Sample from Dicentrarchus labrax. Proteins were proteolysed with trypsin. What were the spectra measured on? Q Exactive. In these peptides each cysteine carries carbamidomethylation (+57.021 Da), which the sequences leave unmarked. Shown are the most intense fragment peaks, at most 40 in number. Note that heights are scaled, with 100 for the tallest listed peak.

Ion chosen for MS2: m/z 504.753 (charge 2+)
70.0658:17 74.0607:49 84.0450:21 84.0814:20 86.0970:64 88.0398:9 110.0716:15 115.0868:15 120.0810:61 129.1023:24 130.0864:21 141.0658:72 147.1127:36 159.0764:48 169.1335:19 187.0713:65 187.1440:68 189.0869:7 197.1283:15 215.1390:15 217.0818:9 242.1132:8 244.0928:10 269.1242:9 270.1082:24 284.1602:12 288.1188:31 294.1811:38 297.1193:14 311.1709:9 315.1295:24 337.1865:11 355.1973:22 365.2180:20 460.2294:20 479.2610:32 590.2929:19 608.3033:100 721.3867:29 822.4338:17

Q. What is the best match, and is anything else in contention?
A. ADTIENAFK [99%]

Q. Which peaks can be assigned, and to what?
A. 74.0607 imm(T), 84.0450 imm(E-H2O), 84.0814 imm(K-NH3), 86.0970 imm(L/I), 88.0398 imm(D), 120.0810 imm(F), 129.1023 y1-H2O, 130.0864 y1-NH3, 147.1127 y1, 159.0764 a2, 187.0713 b2, 187.1440 int(TI-CO), 189.0869 int(DT-CO), 197.1283 int(TI-H2O), 215.1390 int(TI), 217.0818 int(DT), 244.0928 int(EN), 270.1082 b3-H2O, 288.1188 b3, 294.1811 y2, 297.1193 int(ENA-H2O), 315.1295 int(ENA), 365.2180 y3, 460.2294 y8-H2O²⁺, 479.2610 y4, 590.2929 y5-H2O, 608.3033 y5, 721.3867 y6, 822.4338 y7

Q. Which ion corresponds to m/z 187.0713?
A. The signal at m/z 187.0713 corresponds to b2, namely the first 2 residues (AD), charge 1+.

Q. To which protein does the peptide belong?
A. Hemopexin (Wap65, A1YTM9), residues 274 to 282; the same sequence is also encoded elsewhere (other genes: 2).